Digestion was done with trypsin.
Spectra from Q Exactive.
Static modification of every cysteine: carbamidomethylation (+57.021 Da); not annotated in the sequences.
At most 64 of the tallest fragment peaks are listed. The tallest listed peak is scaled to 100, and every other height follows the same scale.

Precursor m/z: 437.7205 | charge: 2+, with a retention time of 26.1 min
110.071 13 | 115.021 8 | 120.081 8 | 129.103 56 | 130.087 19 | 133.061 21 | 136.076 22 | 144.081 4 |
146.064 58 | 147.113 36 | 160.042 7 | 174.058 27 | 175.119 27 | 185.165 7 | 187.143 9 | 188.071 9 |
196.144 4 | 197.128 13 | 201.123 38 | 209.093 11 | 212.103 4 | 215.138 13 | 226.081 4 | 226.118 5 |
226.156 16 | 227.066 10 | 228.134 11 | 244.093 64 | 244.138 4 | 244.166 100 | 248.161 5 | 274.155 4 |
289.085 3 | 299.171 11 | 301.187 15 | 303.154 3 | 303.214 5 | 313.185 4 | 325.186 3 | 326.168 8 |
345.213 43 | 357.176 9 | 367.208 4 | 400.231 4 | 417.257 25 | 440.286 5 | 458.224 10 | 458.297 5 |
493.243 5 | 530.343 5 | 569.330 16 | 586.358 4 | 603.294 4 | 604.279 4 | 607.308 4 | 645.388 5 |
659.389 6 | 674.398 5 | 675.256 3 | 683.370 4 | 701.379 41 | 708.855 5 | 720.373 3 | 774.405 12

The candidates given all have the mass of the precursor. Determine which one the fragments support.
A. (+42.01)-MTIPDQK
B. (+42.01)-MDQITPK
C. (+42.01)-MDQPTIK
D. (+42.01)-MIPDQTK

Candidate B: (+42.01)-MDQITPK. Matches (b and y ions) = 3 for A, 8 for B, 6 for C and 4 for D.

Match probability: 99%
Assignments:
147.113  y1
244.166  y2
345.213  y3
458.297  y4
586.358  y5
701.379  y6
174.058  b1
289.085  b2
129.103  y1-H2O
130.087  y1-NH3
226.156  y2-H2O
440.286  y4-H2O
569.330  y5-NH3
683.370  y6-H2O
146.064  a1
357.176  int. DQI
458.224  int. DQIT